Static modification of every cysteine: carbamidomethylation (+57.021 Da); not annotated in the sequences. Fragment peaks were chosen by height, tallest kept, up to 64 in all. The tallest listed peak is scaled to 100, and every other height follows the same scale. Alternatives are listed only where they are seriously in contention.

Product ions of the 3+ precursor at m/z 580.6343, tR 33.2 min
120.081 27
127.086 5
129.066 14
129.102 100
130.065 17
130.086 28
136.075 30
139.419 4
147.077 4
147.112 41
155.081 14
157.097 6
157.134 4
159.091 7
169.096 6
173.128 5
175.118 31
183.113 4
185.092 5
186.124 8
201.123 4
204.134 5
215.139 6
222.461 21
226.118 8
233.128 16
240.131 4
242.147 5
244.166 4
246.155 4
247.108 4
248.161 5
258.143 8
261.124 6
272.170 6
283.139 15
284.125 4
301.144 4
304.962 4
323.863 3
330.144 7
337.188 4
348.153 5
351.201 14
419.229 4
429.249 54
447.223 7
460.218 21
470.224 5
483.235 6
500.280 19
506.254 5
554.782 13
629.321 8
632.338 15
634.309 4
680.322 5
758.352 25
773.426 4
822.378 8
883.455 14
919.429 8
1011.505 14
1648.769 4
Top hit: GKPYSVPPGVEEAPGQK
Conf.: 99%
Modified residues: none
Precursor mass error: -4.6 ppm
Cleavages seen: 7 of 16
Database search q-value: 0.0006
Protein: Condensin-2 complex subunit H2 (Ncaph2, Q8BSP2)
Protein's organism: Mus musculus
Precursor neutral mass: 1738.881 Da
Labelled peaks: y(1)-H2O (129.102), y(1)-NH3 (130.086), imm Y (136.075), y(1) (147.112), b(2)-NH3 (169.096), b(2) (186.124), APG internal (226.118), y(2)-NH3 (258.143), PGQ internal (283.139), PYS-H2O internal (330.144), PYS internal (348.153), VPPG internal (351.201), PYSV internal (447.223), y(5) (500.280), y(10) 2+ (506.254), y(11) 2+ (554.782), y(6) (629.321), b(6) (632.338), b(9) (883.455), y(10) (1011.505)

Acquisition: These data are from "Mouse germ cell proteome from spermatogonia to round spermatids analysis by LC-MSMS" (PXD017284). Source organism: Mus musculus. Experimental condition: material: male germ cells; fraction: fraction 2. Proteins were proteolysed with trypsin. Recorded with HCD fragmentation (instrument: Q Exactive HF).